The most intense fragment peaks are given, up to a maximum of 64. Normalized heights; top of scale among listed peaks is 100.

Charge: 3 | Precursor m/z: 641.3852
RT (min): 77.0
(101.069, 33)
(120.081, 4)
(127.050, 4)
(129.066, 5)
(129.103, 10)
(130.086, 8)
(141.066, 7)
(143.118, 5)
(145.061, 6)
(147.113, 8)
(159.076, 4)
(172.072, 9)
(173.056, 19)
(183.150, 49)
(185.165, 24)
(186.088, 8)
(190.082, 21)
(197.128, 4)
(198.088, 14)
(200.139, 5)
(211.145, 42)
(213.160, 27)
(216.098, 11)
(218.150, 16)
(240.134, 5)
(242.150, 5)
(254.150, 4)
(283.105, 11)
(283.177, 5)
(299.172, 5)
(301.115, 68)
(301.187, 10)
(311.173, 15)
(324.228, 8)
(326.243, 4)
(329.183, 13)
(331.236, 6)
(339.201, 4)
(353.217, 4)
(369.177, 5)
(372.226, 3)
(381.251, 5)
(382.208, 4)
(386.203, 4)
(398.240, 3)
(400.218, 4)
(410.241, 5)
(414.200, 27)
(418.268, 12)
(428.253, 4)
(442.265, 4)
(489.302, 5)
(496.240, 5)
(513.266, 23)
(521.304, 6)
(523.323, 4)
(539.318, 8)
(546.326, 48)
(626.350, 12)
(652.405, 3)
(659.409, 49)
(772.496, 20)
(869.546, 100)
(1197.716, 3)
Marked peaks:
* 869.546 = y9
* 301.115 = b3
* 659.409 = y7
* 183.150 = int. LP-CO
* 546.326 = y6
* 211.145 = int. LP
* 213.160 = int. IV
* 414.200 = b4
* 185.165 = int. IV-CO
* 513.266 = b5
* 772.496 = y8
* 173.056 = b2
* 218.150 = y2
* 198.088 = int. GTG-H2O
* 329.183 = int. GTGL
* 418.268 = y4
* 626.350 = b6
* 283.105 = b3-H2O
* 216.098 = int. GTG
* 129.103 = y1-H2O
* 539.318 = int. PLIGAS
* 130.086 = y1-NH3
* 324.228 = int. LPL
* 186.088 = int. GQ
* 147.113 = y1
* 141.066 = int. GT-H2O
* 145.061 = a2
* 331.236 = y3
* 381.251 = int. GLPL
* 129.066 = int. GA
* 489.302 = y5
* 200.139 = y2-H2O
* 496.240 = b5-NH3
* 299.172 = int. GQI
* 242.150 = int. QI
* 159.076 = int. GT
* 386.203 = a4
* 326.243 = int. IVI
* 398.240 = int. GQIV
* 1197.716 = y13
Best candidate: DGQIVIVGTGLPLIGASLAK
P(correct): 99%
PTMs: none; Elemental formula: C87H152N22O26; Calculated monoisotopic mass: 1921.1248 Da; Mass error: +4.7 ppm; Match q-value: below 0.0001

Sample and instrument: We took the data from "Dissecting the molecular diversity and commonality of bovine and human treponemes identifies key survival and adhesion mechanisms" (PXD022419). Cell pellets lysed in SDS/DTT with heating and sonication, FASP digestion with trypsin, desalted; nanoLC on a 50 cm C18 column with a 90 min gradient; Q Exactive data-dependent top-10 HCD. Conditions of this sample: material: cell pellet. Enzyme: trypsin. Instrument for these spectra: Q Exactive.